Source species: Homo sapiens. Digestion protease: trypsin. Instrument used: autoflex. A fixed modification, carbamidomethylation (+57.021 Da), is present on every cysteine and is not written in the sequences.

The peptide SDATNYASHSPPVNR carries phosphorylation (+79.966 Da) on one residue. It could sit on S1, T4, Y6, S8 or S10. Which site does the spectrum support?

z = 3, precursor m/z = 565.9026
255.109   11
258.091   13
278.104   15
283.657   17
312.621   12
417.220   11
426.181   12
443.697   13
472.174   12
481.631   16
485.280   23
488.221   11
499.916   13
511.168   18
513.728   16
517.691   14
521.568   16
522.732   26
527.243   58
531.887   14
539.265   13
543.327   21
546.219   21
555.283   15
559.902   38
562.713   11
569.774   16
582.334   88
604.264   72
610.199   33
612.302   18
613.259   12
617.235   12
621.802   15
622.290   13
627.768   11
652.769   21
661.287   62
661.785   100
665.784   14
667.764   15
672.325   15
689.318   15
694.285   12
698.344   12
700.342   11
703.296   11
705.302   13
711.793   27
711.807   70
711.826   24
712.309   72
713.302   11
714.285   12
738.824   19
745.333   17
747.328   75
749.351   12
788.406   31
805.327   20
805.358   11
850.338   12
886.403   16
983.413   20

Agreement with y7++ at 443.697 and y7 at 886.403 is found for S10 but not for S8. A fit to y7++ at 443.697, y9++ at 522.732 and y7 at 886.403 is obtained with S10 and not with Y6. When tested against y9++ at 522.732, y10++ at 604.264 and y11++ at 661.287, the placement at S10 holds and the placement at T4 does not. The peptide is SDATNYASHS[+79.9663]PPVNR, with the modification on S10.

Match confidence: 98%
Labelled peaks: 443.697 is y7++; 472.174 is b5-NH3; 485.280 is y4; 513.728 is y9-H2O++; 522.732 is y9++; 555.283 is y10-H3PO4++; 559.902 is p-H2O+++; 582.334 is y5; 604.264 is y10++; 612.302 is y11-H3PO4++; 652.769 is y11-NH3++; 661.287 is y11++; 661.785 is y11++ isotope; 698.344 is y13-H3PO4++; 703.296 is y12-NH3++; 711.807 is y12++; 712.309 is b14-H3PO4++; 738.824 is y13-NH3++; 747.328 is y13++; 788.406 is y7-H3PO4; 886.403 is y7